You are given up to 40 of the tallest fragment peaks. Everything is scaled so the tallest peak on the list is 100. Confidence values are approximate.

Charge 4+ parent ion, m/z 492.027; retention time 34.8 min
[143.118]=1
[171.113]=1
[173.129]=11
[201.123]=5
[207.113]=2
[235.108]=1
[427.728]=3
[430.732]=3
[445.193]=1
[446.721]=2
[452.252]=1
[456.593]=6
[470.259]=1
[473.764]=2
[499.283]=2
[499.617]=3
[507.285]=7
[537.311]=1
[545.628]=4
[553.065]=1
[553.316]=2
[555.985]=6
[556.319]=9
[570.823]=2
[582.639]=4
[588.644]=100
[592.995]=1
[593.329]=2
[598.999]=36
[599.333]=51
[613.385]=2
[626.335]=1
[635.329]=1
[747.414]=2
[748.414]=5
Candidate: AVEGIARQPEAEGKIRGAL
Conf.: tentative
Alternative assignments: none in contention
Assignments: [(143.12, "a2"), (171.11, "b2"), (452.25, "b5-H2O"), (470.26, "b5"), (499.28, "y14+++"), (499.62, "y14+++ 13C"), (555.99, "y16+++"), (556.32, "y16+++ 13C"), (570.82, "y11++"), (599.00, "y17+++"), (599.33, "y17+++ 13C"), (626.34, "y12-NH3++"), (748.41, "y14++")]

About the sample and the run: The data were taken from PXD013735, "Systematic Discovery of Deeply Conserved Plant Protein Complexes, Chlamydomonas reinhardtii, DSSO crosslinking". Sample origin: Chlamydomonas reinhardtii. Conditions of this sample: run type: fraction series; strain: UTEX 90; material: whole-cell native extract; treatment: DSSO crosslinking (0.5 mM, 1 hour); extract: size exclusion chromatography fraction of native extract; fraction: SEC fraction 14. Protease used: chymotrypsin. The instrument in this experiment was Orbitrap Fusion Lumos; ions were fragmented by CID.